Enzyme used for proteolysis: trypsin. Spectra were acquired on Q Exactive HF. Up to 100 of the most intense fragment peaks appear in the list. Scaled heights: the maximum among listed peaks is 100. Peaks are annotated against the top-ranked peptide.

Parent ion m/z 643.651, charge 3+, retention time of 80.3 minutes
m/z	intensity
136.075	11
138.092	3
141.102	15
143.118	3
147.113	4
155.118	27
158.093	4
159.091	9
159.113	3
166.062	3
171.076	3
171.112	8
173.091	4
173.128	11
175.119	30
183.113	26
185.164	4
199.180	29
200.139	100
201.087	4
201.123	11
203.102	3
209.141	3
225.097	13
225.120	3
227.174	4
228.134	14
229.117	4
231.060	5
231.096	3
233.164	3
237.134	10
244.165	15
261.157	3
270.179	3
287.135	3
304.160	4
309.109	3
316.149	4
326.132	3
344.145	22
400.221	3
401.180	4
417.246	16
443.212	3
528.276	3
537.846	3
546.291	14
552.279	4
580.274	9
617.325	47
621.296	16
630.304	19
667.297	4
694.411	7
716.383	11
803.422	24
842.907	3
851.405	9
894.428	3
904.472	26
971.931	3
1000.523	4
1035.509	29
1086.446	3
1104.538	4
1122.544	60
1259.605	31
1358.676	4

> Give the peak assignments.
200.139 a2
1122.544 y10
617.325 y5
1259.605 y11
175.119 y1
1035.509 y9
904.472 y8
803.422 y7
344.145 IDD internal
630.304 y11^2
621.296 y11-H2O^2
417.246 y3
228.134 b2
546.291 y4
225.097 HS internal
201.123 ID-CO internal
716.383 y6
237.134 VH internal
851.405 y15^2
171.112 VA internal
231.060 DD internal
1358.676 y12
201.087 AE internal
1104.538 y10-H2O
304.160 y2
229.117 ID internal
158.093 y1-NH3
173.091 AE-CO internal
443.212 DDIV internal
400.221 y3-NH3
143.118 VA-CO internal
842.907 y15-NH3^2
528.276 y4-H2O
894.428 b8
209.141 VH-CO internal
326.132 b3-NH3
287.135 y2-NH3

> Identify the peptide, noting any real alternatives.
* NIDDIVHSMTSVAEIER 99%

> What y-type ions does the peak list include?
y1, y2, y3, y4, y5, y6, y7, y8, y9, y10, y11, y12 and y15.

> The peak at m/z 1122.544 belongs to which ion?
m/z 1122.544 is identified as y10, representing the last 10 residues (SMTSVAEIER), charge 1+.

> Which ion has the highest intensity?
The ion observed at m/z 200.139 is a2. It represents the first 2 residues (NI), charge 1+, minus CO.

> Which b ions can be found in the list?
b2 and b8.